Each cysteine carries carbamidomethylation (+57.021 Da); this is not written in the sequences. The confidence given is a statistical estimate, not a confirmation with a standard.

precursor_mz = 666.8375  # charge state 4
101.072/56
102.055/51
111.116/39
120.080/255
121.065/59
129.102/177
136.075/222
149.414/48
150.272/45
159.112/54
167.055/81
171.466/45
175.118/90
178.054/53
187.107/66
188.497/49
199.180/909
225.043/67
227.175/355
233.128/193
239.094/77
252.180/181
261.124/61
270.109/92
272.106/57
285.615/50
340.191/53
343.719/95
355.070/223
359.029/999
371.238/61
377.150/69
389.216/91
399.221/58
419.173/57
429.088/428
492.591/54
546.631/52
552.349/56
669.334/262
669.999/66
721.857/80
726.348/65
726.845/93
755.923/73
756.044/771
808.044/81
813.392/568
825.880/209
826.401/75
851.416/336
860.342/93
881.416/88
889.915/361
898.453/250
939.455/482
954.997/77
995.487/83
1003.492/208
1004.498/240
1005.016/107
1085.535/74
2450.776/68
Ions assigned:
- y1 +R, 175.118
- y5++, 343.719
- y11++, 726.348
- y13++ +QA, 825.880
- y14++ +Q, 889.915
- y15++ +V, 939.455
- y16++ +K, 1003.492
- y16+++, 669.334
- y18+++ +PY, 756.044
- y20+++ +GD, 813.392
- b2 +II, 227.175
- b4 +GD, 399.221
- y14-NH3++, 881.416
- a2, 199.180
- PY-CO internal, 233.128
- PY internal, 261.124
- GDP internal, 270.109
- PYK internal, 389.216
- Q immonium, 101.072
- E immonium, 102.055
- Y immonium, 136.075
- y11++ isotope, 726.845
Best hit: IIGDPYKVQQACEMVMDILRER
Assignment confidence: probable
Could also be: n/a
Modified residues: only the fixed ones | Monoisotopic mass: 2663.3233 Da | Intensity explained: 51% | Cleavages seen: 9 of 21 | Species: Homo sapiens

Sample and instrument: Source species: Homo sapiens. Sample conditions: material: UPS1 protein standard spike-in; dose: 300 fmol UPS1; method: Q Exactive shotgun LC-MS/MS. The protease used was trypsin. The fragments were produced by HCD.